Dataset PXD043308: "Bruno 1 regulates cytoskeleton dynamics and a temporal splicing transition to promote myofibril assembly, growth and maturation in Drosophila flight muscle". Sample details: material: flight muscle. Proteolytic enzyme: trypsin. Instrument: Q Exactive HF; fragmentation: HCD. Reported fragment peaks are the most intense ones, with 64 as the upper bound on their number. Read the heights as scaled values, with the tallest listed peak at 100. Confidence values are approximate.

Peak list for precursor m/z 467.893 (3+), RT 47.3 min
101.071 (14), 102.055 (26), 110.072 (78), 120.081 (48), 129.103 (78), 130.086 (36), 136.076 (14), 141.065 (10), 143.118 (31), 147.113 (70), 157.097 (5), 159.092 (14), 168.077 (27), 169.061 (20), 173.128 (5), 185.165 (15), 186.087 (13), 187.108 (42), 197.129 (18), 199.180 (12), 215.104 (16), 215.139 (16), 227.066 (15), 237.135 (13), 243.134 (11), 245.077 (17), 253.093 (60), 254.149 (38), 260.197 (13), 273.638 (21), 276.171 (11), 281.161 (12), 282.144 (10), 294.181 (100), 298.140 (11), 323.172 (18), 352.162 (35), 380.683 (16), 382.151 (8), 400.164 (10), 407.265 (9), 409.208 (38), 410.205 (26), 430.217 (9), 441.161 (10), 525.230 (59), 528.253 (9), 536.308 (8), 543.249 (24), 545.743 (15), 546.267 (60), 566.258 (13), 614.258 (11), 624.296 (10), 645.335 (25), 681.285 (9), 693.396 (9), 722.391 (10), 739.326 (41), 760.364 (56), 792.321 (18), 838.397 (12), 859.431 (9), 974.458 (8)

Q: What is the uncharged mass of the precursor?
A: Result 1400.657 Da; calc: (m/z − 1.00728) × 3.

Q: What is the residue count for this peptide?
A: 12 residues.

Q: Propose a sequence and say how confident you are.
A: {"QGIEDVDVHDFK": 0.99}

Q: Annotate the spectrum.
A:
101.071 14 a1+
102.055 26 imm. E
110.072 78 imm. H
120.081 48 imm. F
129.103 78 y1-H2O+
130.086 36 y1-NH3+
136.076 14 ?
141.065 10 ?
143.118 31 ?
147.113 70 y1+
157.097 5 ?
159.092 14 ?
168.077 27 b2-H2O+
169.061 20 b2-NH3+
173.128 5 ?
185.165 15 ?
186.087 13 b2+
187.108 42 DV-CO internal
197.129 18 ?
199.180 12 ?
215.104 16 DV internal
215.139 16 IE-CO internal
227.066 15 ED-H2O internal
237.135 13 VH internal
243.134 11 IE internal
245.077 17 ED internal
253.093 60 HD internal
254.149 38 ?
260.197 13 ?
273.638 21 y4++
276.171 11 y2-H2O+
281.161 12 b3-H2O+
282.144 10 b3-NH3+
294.181 100 y2+
298.140 11 ?
323.172 18 y5++
352.162 35 DVH internal
380.683 16 y6++
382.151 8 ?
400.164 10 HDF internal
407.265 9 ?
409.208 38 y3+
410.205 26 b4-H2O+
430.217 9 y7++
441.161 10 ?
525.230 59 b5-H2O+
528.253 9 y4-H2O+
536.308 8 ?
543.249 24 ?
545.743 15 b10-H2O++
546.267 60 y4+
566.258 13 ?
614.258 11 ?
624.296 10 b6-H2O+
645.335 25 y5+
681.285 9 ?
693.396 9 ?
722.391 10 ?
739.326 41 b7-H2O+
760.364 56 y6+
792.321 18 ?
838.397 12 b8-H2O+
859.431 9 y7+
974.458 8 y8+